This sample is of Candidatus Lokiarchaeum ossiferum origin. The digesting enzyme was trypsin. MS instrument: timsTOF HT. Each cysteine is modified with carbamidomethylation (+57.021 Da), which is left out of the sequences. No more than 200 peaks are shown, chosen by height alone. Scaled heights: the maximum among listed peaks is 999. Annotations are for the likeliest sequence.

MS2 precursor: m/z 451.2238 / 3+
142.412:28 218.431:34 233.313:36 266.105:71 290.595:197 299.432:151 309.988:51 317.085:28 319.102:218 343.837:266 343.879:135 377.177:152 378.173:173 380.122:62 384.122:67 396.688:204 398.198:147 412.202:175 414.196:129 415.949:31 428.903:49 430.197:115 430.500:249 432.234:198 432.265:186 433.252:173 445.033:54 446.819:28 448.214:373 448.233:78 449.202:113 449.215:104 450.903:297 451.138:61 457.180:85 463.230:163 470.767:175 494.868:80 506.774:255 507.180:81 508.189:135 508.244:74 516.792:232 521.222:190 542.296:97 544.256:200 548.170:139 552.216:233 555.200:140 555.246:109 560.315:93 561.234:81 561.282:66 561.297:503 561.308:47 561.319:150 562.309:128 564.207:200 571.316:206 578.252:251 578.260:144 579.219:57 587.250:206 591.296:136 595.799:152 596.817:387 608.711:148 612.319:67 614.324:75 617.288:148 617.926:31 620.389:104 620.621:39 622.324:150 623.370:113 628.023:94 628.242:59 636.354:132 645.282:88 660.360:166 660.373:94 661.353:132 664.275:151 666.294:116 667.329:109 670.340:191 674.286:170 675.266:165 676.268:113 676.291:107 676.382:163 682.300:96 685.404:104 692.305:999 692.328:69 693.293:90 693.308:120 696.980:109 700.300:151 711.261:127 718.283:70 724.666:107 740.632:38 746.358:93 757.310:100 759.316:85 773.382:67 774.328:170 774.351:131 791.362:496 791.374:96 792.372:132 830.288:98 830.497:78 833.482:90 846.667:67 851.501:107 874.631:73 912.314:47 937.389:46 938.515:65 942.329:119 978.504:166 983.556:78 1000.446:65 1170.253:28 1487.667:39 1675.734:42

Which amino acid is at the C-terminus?
R = arginine.

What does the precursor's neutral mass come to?
First m/z − 1.00728, then × 3: 1350.650 Da.

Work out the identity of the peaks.
b6 692.305
y5 561.297
y4 448.214
b6-H2O 674.286
b6-NH3 675.266
b4 463.230
y3 377.177
b5 578.260
b7-NH3 774.351
b6 M+1 693.308
y4-H2O 430.197
b6-NH3 M+1 676.268
y4 M+1 449.215
b7 791.374
y6 660.373
b5-NH3 561.234

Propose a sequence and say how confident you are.
- KYGNDNVIASDR (confident, 99%)

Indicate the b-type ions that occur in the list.
b4, b5, b6 and b7.